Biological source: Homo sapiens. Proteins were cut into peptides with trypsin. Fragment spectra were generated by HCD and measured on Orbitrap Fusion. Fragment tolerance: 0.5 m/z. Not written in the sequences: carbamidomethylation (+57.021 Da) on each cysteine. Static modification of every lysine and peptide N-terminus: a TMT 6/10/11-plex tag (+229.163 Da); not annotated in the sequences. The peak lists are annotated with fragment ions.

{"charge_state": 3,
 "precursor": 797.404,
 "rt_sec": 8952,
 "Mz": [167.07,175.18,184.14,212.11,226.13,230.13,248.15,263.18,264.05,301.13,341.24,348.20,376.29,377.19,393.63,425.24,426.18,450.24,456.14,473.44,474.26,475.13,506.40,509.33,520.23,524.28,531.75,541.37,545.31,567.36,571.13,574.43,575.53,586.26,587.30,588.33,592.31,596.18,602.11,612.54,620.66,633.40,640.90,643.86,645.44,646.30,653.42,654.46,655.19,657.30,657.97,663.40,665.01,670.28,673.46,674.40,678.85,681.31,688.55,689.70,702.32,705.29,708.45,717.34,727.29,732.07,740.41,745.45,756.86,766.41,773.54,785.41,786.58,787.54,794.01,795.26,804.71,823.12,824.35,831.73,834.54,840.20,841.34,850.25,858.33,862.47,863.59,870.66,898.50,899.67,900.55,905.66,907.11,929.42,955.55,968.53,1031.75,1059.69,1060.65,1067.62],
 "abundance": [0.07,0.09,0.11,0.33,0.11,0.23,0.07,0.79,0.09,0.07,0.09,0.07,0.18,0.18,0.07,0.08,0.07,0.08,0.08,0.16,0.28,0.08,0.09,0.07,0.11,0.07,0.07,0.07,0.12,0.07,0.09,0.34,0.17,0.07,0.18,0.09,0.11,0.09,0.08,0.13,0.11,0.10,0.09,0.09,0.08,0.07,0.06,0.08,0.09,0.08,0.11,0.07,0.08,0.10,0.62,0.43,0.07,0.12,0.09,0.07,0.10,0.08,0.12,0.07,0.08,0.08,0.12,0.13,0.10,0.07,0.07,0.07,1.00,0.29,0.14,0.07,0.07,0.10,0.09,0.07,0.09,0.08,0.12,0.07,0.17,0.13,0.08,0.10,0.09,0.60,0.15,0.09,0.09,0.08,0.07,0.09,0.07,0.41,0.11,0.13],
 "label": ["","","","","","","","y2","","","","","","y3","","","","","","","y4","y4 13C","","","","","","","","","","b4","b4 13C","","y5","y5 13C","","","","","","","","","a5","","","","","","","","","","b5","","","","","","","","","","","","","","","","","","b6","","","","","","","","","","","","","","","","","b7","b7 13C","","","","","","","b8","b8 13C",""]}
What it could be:
- GTSVVLICPQDGM[Oxidation]EAIPNPF, probability 0.98
PTMs: oxidation on M13; Chemical formula: C102[13C]4H169N24[15N]O33S2; Share of listed intensity explained: 37%; Backbone bonds with an ion: 9 of 19; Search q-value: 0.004; Source protein: U6 snRNA-associated Sm-like protein LSm7 (LSM7, Q9UK45); Protein positions: 78-97; Order not shown by the fragments: G1-V4, P9-A15, P19-F20